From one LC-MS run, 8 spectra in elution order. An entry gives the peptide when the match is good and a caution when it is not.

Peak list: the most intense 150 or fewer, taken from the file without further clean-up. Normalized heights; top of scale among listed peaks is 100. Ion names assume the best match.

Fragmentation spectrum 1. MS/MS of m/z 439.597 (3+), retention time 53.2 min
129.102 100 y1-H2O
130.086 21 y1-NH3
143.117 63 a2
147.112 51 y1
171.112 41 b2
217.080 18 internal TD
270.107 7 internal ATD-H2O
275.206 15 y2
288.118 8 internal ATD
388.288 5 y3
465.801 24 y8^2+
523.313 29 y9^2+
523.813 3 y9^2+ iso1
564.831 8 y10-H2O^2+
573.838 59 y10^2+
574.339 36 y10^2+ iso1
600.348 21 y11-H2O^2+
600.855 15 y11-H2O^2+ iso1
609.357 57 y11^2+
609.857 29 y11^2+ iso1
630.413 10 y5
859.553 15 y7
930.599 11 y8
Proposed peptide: VATDATKLEIKK
ID confidence: almost certain

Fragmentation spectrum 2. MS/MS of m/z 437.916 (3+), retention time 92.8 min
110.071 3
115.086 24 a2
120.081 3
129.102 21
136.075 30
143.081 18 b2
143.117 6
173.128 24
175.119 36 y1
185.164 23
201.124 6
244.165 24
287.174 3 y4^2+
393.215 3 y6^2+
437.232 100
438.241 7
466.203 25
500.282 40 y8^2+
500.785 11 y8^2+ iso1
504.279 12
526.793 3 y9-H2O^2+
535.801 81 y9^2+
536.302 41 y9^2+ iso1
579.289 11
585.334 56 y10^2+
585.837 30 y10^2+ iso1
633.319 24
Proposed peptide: AAVATLPDRLER
ID confidence: almost certain

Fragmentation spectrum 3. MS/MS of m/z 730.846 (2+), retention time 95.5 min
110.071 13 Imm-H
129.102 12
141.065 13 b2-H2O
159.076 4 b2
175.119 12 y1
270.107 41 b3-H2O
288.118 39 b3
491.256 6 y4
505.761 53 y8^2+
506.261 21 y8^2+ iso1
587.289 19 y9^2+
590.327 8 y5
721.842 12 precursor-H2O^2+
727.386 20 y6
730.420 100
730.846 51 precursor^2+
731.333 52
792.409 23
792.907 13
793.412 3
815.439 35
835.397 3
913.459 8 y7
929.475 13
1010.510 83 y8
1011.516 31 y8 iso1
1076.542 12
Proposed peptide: GTEYPWHVQSTR
ID confidence: almost certain

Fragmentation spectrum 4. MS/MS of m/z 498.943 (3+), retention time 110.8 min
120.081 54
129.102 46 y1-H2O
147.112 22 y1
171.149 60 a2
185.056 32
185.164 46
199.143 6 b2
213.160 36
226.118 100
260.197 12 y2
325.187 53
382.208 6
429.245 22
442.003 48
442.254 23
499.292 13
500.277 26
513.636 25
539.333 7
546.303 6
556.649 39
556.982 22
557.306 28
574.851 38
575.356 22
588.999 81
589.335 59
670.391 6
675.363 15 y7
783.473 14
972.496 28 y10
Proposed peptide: VVPQVPAESADAALK
ID confidence: highly likely

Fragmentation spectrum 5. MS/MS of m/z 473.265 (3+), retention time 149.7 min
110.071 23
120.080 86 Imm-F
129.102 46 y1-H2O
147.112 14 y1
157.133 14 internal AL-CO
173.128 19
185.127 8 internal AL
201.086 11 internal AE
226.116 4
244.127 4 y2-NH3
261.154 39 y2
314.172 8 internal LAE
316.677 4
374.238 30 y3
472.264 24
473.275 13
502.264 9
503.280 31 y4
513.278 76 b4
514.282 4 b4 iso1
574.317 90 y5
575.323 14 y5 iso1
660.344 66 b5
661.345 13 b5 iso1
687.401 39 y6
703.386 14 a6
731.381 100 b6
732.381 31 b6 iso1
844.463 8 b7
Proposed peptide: QRLDFALAELNK
ID confidence: almost certain

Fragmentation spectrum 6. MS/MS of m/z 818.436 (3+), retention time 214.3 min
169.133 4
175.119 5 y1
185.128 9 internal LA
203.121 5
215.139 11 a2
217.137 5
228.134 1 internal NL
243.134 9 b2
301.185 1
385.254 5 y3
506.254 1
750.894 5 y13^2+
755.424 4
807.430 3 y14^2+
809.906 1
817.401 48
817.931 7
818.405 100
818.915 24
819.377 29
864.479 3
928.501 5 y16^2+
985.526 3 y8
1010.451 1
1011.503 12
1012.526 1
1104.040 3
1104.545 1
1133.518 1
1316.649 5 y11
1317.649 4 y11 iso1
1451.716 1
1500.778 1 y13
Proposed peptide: IEQNLELLAITETWDNGKPIR
ID confidence: about even
Alternative assignments: IEQNLEILAITETWDNGKPIR, about even

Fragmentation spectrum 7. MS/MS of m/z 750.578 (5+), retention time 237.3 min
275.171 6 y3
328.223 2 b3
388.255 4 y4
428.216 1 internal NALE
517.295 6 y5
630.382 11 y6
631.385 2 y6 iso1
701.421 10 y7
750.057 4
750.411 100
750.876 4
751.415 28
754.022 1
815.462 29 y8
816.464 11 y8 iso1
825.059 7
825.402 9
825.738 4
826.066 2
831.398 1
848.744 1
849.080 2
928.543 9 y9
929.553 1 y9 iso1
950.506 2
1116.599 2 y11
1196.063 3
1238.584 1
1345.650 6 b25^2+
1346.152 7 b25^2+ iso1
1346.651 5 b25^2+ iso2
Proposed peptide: TLIEQC(+57.02)DIPVFHDDQHGTAIVTAAGMINALEIAGK
ID confidence: highly likely

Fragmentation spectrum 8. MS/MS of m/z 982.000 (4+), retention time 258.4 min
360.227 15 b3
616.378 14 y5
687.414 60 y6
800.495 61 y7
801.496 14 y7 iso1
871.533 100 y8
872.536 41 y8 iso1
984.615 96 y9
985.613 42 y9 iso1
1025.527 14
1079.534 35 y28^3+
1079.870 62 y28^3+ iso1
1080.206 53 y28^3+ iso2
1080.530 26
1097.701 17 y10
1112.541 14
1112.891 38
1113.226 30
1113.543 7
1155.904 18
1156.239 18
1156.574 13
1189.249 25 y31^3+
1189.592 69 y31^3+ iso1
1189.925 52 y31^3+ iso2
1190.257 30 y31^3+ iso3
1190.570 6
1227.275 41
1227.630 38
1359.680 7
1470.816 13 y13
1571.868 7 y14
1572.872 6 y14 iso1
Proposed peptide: VFLTEVYNEIGGRQENLDEFTDEEILALANNLKK
ID confidence: highly likely

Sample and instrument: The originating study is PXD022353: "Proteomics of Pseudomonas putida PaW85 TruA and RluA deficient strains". Origin (species): Pseudomonas putida KT2440. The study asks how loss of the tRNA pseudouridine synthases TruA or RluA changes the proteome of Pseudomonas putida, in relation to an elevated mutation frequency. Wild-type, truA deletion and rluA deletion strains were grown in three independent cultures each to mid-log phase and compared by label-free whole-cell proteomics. Sample conditions: strain: PaW85 (KT2440 isogenic); material: whole cells; genotype: rluA deletion; medium: M9 glucose + casamino acids; time: mid-log phase. The protein sample was treated with trypsin for digestion. Source instrument: LTQ Orbitrap XL.